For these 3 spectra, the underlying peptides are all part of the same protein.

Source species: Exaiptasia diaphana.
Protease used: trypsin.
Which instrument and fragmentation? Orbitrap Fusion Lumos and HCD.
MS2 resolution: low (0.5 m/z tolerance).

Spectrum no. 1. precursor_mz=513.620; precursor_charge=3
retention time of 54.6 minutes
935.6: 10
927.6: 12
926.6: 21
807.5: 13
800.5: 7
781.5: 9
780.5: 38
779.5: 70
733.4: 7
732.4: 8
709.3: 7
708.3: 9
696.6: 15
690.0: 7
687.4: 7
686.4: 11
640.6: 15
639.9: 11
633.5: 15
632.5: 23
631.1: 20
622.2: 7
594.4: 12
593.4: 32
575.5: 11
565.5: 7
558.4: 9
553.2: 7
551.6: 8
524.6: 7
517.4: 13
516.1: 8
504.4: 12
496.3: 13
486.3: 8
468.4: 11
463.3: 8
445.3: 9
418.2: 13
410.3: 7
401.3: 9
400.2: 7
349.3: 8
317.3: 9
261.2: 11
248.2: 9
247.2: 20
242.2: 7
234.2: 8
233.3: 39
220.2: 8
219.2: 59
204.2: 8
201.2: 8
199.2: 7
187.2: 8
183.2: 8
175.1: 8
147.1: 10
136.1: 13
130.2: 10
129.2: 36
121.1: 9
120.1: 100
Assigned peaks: 147.1 (y1 +K); 349.3 (y3 +TT); 175.1 (y3^2+); 496.3 (y4 +F); 593.4 (y5 +P); 708.3 (y6 +D); 807.5 (y7 +V); 935.6 (y8 +K); 468.4 (y8^2+); 575.5 (y10^2+ +TL); 639.9 (y11^2+ +E); 696.6 (y12^2+ +L); 261.2 (b2 +FL); 732.4 (b6); 129.2 (y1-18); 233.3 (a2); 120.1 (Imm-F); 594.4 (y5 M+1)
Interpretation: FLETLKVDPFTTK (99%)

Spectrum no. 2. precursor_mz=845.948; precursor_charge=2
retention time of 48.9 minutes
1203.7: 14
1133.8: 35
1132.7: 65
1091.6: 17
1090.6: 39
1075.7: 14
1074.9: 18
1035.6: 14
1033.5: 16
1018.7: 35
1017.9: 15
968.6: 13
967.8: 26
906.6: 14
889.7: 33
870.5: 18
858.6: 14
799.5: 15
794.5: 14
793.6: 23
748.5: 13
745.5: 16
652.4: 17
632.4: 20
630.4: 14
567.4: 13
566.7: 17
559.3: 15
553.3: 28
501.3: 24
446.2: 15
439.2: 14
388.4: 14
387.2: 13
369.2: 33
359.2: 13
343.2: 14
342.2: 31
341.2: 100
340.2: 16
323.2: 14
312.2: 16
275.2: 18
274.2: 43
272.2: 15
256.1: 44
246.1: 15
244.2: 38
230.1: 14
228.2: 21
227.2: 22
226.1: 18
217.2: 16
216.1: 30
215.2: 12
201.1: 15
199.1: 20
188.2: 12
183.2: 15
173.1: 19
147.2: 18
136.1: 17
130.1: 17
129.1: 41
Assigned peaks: 147.2 (y1 +K); 388.4 (y3 +LK); 501.3 (y4 +I); 630.4 (y5 +E); 793.6 (y6 +Y); 906.6 (y7 +I); 1035.6 (y8 +E); 1132.7 (y9 +P); 201.1 (b2 +LS); 559.3 (b5 +END); 129.1 (y1-18); 183.2 (b2-18); 312.2 (b3-18); 173.1 (a2); 136.1 (Imm-Y); 794.5 (y6 M+1); 1133.8 (y9 M+1)
Interpretation: LSENDPEIYEILKK (99%)

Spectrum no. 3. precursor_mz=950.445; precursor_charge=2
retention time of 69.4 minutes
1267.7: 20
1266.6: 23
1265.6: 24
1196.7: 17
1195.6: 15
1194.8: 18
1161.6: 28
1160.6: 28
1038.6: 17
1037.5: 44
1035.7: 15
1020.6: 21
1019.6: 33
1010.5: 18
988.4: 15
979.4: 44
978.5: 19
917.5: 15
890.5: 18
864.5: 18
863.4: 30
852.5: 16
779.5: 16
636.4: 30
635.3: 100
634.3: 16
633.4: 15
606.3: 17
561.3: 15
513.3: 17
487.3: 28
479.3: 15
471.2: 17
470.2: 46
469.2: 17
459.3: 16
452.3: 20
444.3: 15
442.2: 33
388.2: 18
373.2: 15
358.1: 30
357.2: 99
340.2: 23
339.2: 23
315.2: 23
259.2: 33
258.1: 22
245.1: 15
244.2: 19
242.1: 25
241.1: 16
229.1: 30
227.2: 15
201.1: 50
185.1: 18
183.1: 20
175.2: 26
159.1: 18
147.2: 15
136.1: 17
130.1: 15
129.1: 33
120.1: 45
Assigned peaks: 635.3 (y6); 863.4 (y8 +PM); 1010.5 (y9 +F); 1195.6 (y11 +GK); 1266.6 (y12 +A); 229.1 (b2 +EV); 487.3 (b4 +EE); 634.3 (b5 +F); 890.5 (b8 +AGK); 1037.5 (b9 +F); 1265.6 (b11 +PM); 469.2 (b4-18); 1019.6 (b9-18); 201.1 (a2); 459.3 (a4); 606.3 (a5); 120.1 (Imm-F); 636.4 (y6 M+1); 864.5 (y8 M+1); 1020.6 (b9-18 M+1); 1038.6 (b9 M+1); 1267.7 (y12 M+1)
Interpretation: EVEEFAGKFPMPGSDIF (99%)

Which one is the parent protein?
Serine hydroxymethyltransferase (A0A913XLG8).

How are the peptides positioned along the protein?
LSENDPEIYEILKK (18-31), FLETLKVDPFTTK (437-449), EVEEFAGKFPMPGSDIF (456-472).

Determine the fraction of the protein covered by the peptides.
44 of 472 amino acid residues (9%).